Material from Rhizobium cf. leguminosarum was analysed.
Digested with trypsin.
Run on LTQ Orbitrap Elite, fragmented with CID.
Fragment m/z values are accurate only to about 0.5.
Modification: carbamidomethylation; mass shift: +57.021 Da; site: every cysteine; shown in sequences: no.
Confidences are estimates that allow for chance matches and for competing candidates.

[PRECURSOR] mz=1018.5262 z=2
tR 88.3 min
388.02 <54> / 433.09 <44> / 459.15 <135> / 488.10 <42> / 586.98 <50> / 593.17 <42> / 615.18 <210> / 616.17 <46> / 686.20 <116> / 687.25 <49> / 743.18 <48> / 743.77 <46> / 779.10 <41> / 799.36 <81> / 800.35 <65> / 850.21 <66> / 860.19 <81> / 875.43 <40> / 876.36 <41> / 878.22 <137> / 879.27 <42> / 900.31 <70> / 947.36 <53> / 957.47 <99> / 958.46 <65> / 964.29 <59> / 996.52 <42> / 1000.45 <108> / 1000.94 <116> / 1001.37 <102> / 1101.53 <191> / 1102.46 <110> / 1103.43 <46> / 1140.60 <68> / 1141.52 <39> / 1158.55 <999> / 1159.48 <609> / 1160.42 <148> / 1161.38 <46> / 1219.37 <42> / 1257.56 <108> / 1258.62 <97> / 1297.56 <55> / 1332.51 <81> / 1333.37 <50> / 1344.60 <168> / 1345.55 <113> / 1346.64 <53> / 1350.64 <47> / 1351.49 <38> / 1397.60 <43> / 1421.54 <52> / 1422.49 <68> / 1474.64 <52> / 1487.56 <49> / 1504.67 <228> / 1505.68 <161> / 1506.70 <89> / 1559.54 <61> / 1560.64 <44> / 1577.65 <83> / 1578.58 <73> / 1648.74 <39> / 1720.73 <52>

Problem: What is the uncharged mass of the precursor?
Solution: With 1.00728 as the proton mass, (m/z − 1.00728) × 2 = 2035.038 Da.

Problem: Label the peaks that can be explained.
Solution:
388.02: y4
459.15: y5
615.18: y7
686.20: y8
799.36: y9
900.31: y10
957.47: y11
1101.53: y13
1158.55: y14
1257.56: y15
1344.60: y16
1504.67: y17
779.10: b7
878.22: b8
1350.64: b14
1421.54: b15
1577.65: b17
1648.74: b18
996.52: y12-H2O
1140.60: y14-H2O
1487.56: y17-NH3
743.77: y17-H2O++
860.19: b8-H2O
1219.37: b13-H2O
1332.51: b14-H2O
1559.54: b17-H2O
850.21: a8
616.17: y7 M+1
687.25: y8 M+1
879.27: b8 M+1
958.46: y11 M+1
1102.46: y13 M+1
1159.48: y14 M+1
1258.62: y15 M+1
1333.37: b14-H2O M+1
1345.55: y16 M+1
1351.49: b14 M+1
1505.68: y17 M+1
1578.58: b17 M+1

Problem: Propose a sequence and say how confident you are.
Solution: VDGFICSVGSGGTLAGVAAGLK 99%

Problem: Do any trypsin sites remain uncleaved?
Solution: No missed cleavages.

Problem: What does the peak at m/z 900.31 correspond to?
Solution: Peak at m/z 900.31, assigned y10: the last 10 residues (TLAGVAAGLK), charge 1+.